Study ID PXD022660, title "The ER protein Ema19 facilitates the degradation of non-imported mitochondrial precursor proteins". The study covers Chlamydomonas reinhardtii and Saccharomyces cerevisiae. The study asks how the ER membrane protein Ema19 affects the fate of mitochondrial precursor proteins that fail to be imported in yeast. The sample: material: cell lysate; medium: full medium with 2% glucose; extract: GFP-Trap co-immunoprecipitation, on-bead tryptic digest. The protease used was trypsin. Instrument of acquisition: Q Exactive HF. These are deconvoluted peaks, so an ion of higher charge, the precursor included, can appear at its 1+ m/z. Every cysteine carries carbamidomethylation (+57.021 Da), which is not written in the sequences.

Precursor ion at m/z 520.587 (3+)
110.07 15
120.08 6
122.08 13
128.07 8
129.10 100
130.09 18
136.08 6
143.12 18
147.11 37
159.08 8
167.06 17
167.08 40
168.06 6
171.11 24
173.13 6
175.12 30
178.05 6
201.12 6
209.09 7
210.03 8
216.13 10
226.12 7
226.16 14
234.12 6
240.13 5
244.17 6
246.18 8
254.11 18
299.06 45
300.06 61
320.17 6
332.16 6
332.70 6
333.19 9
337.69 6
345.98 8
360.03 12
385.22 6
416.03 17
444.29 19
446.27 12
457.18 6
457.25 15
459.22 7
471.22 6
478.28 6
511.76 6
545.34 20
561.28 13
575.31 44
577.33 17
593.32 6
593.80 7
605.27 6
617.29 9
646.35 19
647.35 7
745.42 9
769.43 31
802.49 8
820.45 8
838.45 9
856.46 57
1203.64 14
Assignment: QCRVCSSHTGLVR, 90%
Mods: only the fixed ones; Matched intensity: 20%; Neutral mass: 1558.739 Da; Residues the ladder does not order: Q1-C5, S7-H8, G10-V12
Annotated peaks:
* 110.07 = H immonium
* 175.12 = y1
* 332.70 = y6-H2O^2
* 333.19 = y6-NH3^2
* 385.22 = y7^2
* 444.29 = y4
* 545.34 = y5
* 769.43 = y7
* 838.45 = y8-H2O
* 856.46 = y8